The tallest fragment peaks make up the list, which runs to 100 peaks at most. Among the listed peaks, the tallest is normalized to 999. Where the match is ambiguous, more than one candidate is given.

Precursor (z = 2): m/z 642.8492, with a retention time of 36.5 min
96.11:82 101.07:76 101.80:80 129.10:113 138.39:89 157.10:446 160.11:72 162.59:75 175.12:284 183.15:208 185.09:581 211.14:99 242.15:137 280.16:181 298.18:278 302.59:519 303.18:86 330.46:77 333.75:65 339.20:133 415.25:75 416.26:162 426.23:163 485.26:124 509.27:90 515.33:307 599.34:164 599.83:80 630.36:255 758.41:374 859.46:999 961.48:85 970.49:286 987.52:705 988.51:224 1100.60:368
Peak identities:
y1+ +R	175.12
y2+ +Q	303.18
y3+ +L	416.26
y4+ +V	515.33
y5+ +D	630.36
y6+ +Q	758.41
y7+ +T	859.46
y8+ +Q	987.52
y9+ +L	1100.60
b2+ +SP	185.09
b3+ +L	298.18
b4+ +Q	426.23
y8-NH3+	970.49
y8-H2O++	485.26
b3-H2O+	280.16
b5-H2O+	509.27
a2+	157.10
int(PL-CO)	183.15
int(PL)	211.14
int(LQ)	242.15
int(PLQ)	339.20
immonium Q	101.07
Sequence: SPLQTQDVLQR
P(correct): 99%
Modifications: none | Chemical formula: C54H93N17O19 | Theoretical neutral mass: 1283.6834 Da | Error: +0.4 ppm | Backbone bonds with an ion: 9 of 10 | Protein's organism: Aspergillus brasiliensis | Measured neutral mass: 1283.684 Da | Residues the ladder does not order: S1-P2

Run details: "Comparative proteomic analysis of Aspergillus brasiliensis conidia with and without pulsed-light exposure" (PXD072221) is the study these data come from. The sample analysed here came from Aspergillus brasiliensis CBS 101740. The sample: strain: CBS 101740; material: conidia; treatment: untreated control; dose: 0 J/cm2. Proteins were cut into peptides with trypsin. What were the spectra measured on? Q Exactive HF.